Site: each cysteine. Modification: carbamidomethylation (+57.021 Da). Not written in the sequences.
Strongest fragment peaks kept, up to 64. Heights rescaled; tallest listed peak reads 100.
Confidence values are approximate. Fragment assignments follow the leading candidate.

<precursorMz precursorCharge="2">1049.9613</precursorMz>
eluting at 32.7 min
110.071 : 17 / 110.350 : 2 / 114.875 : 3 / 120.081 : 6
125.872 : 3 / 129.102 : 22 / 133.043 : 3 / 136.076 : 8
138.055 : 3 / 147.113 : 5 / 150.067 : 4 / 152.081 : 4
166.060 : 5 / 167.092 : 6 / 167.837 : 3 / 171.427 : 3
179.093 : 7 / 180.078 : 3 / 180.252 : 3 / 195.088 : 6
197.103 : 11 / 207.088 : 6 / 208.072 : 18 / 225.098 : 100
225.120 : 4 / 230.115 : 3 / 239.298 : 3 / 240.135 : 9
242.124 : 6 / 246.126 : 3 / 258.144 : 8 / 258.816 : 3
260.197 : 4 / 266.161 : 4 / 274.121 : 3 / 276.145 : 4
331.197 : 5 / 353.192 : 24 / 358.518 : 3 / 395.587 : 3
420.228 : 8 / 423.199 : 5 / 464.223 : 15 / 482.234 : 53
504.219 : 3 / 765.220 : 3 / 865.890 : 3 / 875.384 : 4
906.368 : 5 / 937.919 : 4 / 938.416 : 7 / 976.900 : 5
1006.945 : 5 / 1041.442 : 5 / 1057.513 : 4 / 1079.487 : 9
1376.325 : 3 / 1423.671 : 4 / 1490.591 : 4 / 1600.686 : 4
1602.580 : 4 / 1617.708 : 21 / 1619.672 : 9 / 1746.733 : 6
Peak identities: 110.07 [imm. H] | 120.08 [imm. F] | 129.10 [y1-H2O] | 133.04 [imm. C(cam)] | 136.08 [imm. Y] | 147.11 [y1] | 197.10 [a2] | 207.09 [b2-H2O] | 225.10 [b2] | 240.14 [KE-H2O internal] | 246.13 [CL-CO internal] | 258.14 [KE internal] | 260.20 [y2] | 266.16 [HK internal] | 274.12 [CL internal] | 353.19 [b3] | 420.23 [y3] | 464.22 [b4-H2O] | 482.23 [b4] | 937.92 [y15^2+] | 938.42 [y15^2+ isotope] | 1041.44 [precursor-NH3^2+] | 1057.51 [y9] | 1600.69 [y13-NH3] | 1617.71 [y13] | 1746.73 [y14]
Best candidate: SHKEPYYDYAGAFQCLK, carrying a sodium ion in place of a proton (+21.982 Da) at an undetermined site
Estimated confidence: low
Neutral mass: 2097.908 Da

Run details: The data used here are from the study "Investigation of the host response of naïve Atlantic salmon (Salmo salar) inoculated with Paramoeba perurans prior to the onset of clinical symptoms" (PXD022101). This sample is of Salmo salar origin. Enzymatic digestion was performed using trypsin. Run on Q Exactive, fragmented with HCD.